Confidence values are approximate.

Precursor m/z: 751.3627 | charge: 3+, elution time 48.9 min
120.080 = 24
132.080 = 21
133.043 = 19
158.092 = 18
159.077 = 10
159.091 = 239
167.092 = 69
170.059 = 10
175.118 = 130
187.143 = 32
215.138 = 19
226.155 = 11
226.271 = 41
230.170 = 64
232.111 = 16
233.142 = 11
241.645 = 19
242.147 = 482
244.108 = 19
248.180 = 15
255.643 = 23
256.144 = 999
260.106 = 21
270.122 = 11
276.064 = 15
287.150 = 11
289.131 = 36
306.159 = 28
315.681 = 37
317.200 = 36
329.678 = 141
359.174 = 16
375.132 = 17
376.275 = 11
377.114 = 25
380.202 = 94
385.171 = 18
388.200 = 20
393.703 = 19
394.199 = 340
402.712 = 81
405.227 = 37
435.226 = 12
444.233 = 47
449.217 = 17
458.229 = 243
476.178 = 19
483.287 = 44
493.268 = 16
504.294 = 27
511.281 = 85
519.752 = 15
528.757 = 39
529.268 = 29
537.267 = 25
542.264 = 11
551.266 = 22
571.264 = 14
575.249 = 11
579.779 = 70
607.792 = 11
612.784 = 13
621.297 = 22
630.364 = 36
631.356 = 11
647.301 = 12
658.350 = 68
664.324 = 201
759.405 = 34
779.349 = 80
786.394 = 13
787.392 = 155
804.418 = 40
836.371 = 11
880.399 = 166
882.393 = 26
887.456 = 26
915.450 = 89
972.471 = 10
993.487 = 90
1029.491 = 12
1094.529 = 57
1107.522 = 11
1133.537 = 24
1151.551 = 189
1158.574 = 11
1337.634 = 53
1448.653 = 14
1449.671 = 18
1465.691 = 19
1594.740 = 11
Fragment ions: y1+ +R at 175.118, y2+ +M at 306.159, y3+ +V at 405.227, y4+ +V at 504.294, y5+ +C[+57.0215] at 664.324, y6+ +D at 779.349, y7+ +T at 880.399, y8+ +L at 993.487, y9+ +T at 1094.529, y10+ +G at 1151.551, y11+ +W at 1337.634, y12+ +Q at 1465.691, y13+ +E at 1594.740, b1+ +[+229.1629]-S at 317.200, b2+ +H[+57.0215] at 511.281, b2++ at 256.144, b3+ +F at 658.350, b3++ at 329.678, b4+ +E at 787.392, b4++ at 394.199, b5+ +Q at 915.450, b5++ at 458.229, b6++ +W at 551.266, b7++ +G at 579.779, y1-NH3+ at 158.092, y2-NH3+ at 289.131, y3-NH3+ at 388.200, y5-NH3+ at 647.301, y10-H2O+ at 1133.537, y12-NH3+ at 1448.653, b2-H2O+ at 493.268, b6-H2O++ at 542.264, b7-NH3++ at 571.264, b8-H2O++ at 621.297, a2+ at 483.287, a5+ at 887.456, internal-GT at 159.077, internal-TL-CO at 187.143, internal-TL at 215.138, internal-C[+57.0215]V-CO at 232.111, internal-WG at 244.108, internal-C[+57.0215]V at 260.106, internal-DC[+57.0215] at 276.064, internal-C[+57.0215]VV at 359.174, internal-DC[+57.0215]V at 375.132, internal-TDC[+57.0215] at 377.114, internal-TDC[+57.0215]V at 476.178, Imm-F at 120.080, Imm-C(cam) at 133.043, Imm-W at 159.091, whole tag at 230.170
Best match: [+229.1629]-SH[+57.0215]FEQWGTLTDC[+57.0215]VVMR
Assignment confidence: fairly confident, 90%
Next best: n/a
Chemical formula: C95[13C]4H151N26[15N]O29S2; Backbone bonds with an ion: 15 of 15; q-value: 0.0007; Measured neutral mass: 2251.066 Da; Order not fixed by the main ion series: none

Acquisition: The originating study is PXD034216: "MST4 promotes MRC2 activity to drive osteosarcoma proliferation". Sample from Homo sapiens. Conditions of this sample: strain: SaOS-2; material: osteosarcoma cells; tmt mix: MST4 overexpression and empty vector control, three replicates each. The protein sample was treated with trypsin for digestion. Precursors were fragmented using HCD; instrument: Orbitrap Fusion.